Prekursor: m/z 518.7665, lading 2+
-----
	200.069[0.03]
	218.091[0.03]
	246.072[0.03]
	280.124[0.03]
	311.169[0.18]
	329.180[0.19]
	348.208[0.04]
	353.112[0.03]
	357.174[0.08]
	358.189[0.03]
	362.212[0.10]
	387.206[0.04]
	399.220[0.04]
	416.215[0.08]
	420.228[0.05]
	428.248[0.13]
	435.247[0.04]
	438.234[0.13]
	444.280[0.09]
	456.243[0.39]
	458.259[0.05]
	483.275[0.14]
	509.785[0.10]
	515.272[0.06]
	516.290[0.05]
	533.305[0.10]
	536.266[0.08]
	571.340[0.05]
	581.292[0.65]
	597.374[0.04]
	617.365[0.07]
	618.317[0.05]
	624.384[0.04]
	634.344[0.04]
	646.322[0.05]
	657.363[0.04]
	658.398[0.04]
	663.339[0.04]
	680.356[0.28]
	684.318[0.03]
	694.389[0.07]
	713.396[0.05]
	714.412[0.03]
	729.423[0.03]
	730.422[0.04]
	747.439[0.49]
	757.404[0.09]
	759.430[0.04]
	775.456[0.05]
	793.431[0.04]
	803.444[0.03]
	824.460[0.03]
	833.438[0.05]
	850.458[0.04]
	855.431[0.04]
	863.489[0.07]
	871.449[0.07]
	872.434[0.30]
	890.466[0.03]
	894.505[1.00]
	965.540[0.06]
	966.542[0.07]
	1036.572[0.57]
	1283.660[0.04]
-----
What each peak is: y2 +NF = 280.124, y4 +SK(hib) = 581.292, y5 +V = 680.356, y6 +I = 793.431, y7 +G = 850.458, b4 = 357.174, b5 +V = 456.243, b7 +SK(hib) = 757.404, b8 +N = 871.449, y5-NH3 = 663.339, y7-NH3 = 833.438, b5-H2O = 438.234, a4 = 329.180, a5 = 428.248
Peptide: ADGIVSK(hib)NF
Certainty: good
Chemical formula: C46H73N11O16 | Mass error: -5.0 ppm | Cleavages seen: 6 of 8 | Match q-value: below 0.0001 | Source protein: Small ribosomal subunit protein eS21 (Rps21, Q9CQR2) | Position in protein: 75-83 | Taxon: Mus musculus | Residues the ladder does not order: A1-D2, S6-K7

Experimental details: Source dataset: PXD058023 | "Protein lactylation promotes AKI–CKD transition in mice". Sampled organism(s): Mus musculus. Recorded for this sample: material: kidney. The digest was prepared with trypsin. Mass spectrometer: timsTOF Pro. Multiply charged fragments may be listed at their singly charged m/z, since the data were charge-deconvoluted.